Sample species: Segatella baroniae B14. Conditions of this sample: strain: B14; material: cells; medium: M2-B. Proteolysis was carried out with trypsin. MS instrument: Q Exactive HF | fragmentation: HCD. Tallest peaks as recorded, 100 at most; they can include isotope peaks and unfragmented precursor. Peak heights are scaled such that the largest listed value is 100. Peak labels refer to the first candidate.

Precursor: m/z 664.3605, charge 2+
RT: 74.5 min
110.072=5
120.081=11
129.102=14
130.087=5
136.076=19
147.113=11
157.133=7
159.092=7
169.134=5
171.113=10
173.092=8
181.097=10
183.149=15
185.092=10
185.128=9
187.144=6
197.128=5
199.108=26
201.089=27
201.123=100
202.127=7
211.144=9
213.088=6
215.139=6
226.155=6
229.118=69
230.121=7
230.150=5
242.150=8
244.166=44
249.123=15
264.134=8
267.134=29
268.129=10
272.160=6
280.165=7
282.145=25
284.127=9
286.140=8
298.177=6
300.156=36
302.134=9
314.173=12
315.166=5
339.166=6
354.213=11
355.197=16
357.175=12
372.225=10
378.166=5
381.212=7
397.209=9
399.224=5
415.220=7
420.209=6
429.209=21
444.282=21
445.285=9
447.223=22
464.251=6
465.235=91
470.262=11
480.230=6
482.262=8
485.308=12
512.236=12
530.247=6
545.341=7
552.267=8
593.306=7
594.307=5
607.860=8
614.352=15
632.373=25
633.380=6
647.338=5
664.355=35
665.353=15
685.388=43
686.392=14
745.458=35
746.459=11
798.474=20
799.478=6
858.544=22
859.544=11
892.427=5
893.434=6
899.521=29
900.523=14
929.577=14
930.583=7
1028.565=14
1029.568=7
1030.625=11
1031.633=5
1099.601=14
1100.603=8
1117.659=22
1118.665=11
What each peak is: 147.113 [y1]; 244.166 [y2]; 372.225 [y3]; 485.308 [y4]; 614.352 [y5]; 685.388 [y6]; 798.474 [y7]; 899.521 [y8]; 1028.565 [y9]; 1099.601 [y10]; 229.118 [b2]; 300.156 [b3]; 530.247 [b5]; 129.102 [y1-H2O]; 130.087 [y1-NH3]; 226.155 [y2-H2O]; 354.213 [y3-H2O]; 355.197 [y3-NH3]; 282.145 [b3-H2O]; 512.236 [b5-H2O]; 201.123 [a2]; 272.160 [a3]; 664.355 [precursor++]; 284.127 [internal AET-H2O]; 302.134 [internal AET]; 314.173 [internal LAE]; 415.220 [internal LAET]; 202.127 [a2 isotope]; 230.121 [b2 isotope]; 686.392 [y6 isotope]; 799.478 [y7 isotope]; 900.523 [y8 isotope]; 1029.568 [y9 isotope]; 1100.603 [y10 isotope]
Interpretation: DLAETIAELQPK
How sure: 99%
Monoisotopic mass: 1326.7031 Da | Mass error: +2.5 ppm | Backbone bonds with an ion: 10 of 11 | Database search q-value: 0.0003 | From protein: non-reducing end alpha-L-arabinofuranosidase (PBR_2496, D8DZD6) | Protein's organism: Segatella baroniae | Order taken from the database: D1-L2
Probable co-eluting peptide: LPSTAILSSIVAR (2+), giving 211.144 [b2]; 298.177 [b3]; 399.224 [b4]; 470.262 [b5]; 545.341 [y5]; 632.373 [y6]; 745.458 [y7]; 858.544 [y8]; 929.577 [y9]; 1030.625 [y10]; 1117.659 [y11]